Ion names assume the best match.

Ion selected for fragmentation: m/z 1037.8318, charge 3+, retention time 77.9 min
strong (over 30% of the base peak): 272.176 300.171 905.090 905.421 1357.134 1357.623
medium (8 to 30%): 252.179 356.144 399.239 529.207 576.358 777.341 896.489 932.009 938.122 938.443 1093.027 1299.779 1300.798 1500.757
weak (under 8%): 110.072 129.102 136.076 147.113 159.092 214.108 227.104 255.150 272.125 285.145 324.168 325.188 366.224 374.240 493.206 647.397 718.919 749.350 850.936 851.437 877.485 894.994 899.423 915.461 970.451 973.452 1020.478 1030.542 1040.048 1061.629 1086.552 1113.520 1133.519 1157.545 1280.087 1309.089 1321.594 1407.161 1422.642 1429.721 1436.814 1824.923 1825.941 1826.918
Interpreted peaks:
y1 147.113
y4 374.240
y16++ 850.936
y17++ 915.461
y20++ 1093.027
y21++ 1157.545
y24++ 1280.087
y26++ 1357.134
y26+++ 905.090
b2 300.171
b3 399.239
y1-H2O 129.102
a2 272.176
int(EPE) 356.144
int(PGGGME) 529.207
imm W 159.092
y16++ isotope 851.437
y26+++ isotope 905.421
Putative IDs:
1. WIVPGGGMEPEEEPSVAAVREVC(+57.02)EEAGVK [90%]
Theoretical neutral mass: 3110.4689 Da
Bond coverage: 9 of 28
Measured neutral mass: 3110.474 Da

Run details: Source species: Homo sapiens. Conditions of this sample: extract: whole proteome; method: triplex SILAC (light/medium/heavy), basic reversed-phase fractionation, Q Exactive; silac mix: light DMSO, medium lenalidomide 1 uM, heavy lenalidomide 10 uM; fraction: 01. For digestion, trypsin was used. The method of fragmentation was HCD.